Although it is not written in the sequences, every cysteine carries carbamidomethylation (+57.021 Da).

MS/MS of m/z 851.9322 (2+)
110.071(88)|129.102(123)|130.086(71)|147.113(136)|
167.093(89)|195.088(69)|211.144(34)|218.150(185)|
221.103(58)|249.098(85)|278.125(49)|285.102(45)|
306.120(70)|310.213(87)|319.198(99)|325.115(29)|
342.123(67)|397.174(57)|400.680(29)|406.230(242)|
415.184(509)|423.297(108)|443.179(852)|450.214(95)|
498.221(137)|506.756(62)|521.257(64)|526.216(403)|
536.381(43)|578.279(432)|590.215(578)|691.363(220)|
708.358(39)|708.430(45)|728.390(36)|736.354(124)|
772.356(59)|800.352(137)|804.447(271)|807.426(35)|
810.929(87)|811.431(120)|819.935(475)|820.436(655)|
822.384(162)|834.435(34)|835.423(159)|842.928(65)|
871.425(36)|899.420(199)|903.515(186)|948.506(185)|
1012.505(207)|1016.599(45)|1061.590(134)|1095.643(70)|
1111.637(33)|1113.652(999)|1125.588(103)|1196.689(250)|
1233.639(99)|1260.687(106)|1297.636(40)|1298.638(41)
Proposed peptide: [Gln->pyro-Glu]-QHGHM[Oxidation]PIVLIGDSTAK
Match confidence: 0.99
Error: -0.6 ppm | Intensity explained: 92% | Bond coverage: 14 of 15 | Precursor neutral mass: 1701.850 Da | Stretches of unproven order: Q1-H2
Peak labels: 110.071 -> immonium H, 129.102 -> y1-H2O, 130.086 -> y1-NH3, 147.113 -> y1, 167.093 -> internal-HG-CO, 195.088 -> internal-HG, 211.144 -> internal-PI, 218.150 -> y2, 221.103 -> a2, 249.098 -> b2, 278.125 -> a3, 285.102 -> internal-HM[Oxidation], 306.120 -> b3, 310.213 -> internal-PIV, 319.198 -> y3, 342.123 -> internal-GHM[Oxidation], 406.230 -> y4, 415.184 -> a4, 423.297 -> internal-PIVL, 443.179 -> b4, 450.214 -> b8^2, 506.756 -> b9^2, 521.257 -> y5, 526.216 -> b5-CH4SO, 536.381 -> internal-PIVLI, 578.279 -> y6, 590.215 -> b5, 691.363 -> y7, 736.354 -> b7-CH4SO, 772.356 -> a7, 800.352 -> b7, 804.447 -> y8, 819.935 -> p-CH4SO^2, 820.436 -> p-CH4SO^2 13C, 835.423 -> b8-CH4SO, 842.928 -> p-H2O^2, 871.425 -> a8, 899.420 -> b8, 903.515 -> y9, 948.506 -> b9-CH4SO, 1012.505 -> b9, 1016.599 -> y10, 1061.590 -> b10-CH4SO, 1095.643 -> y11-H2O, 1113.652 -> y11, 1125.588 -> b10, 1196.689 -> y12-CH4SO, 1233.639 -> b12-CH4SO, 1260.687 -> y12, 1297.636 -> b12, 1298.638 -> b12 13C

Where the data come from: The sample was sourced from Borreliella burgdorferi. Recorded for this sample: run type: fraction series; strain: B31-5A4; extract: total proteome, high pH reversed-phase fractionation; fraction: fraction 6.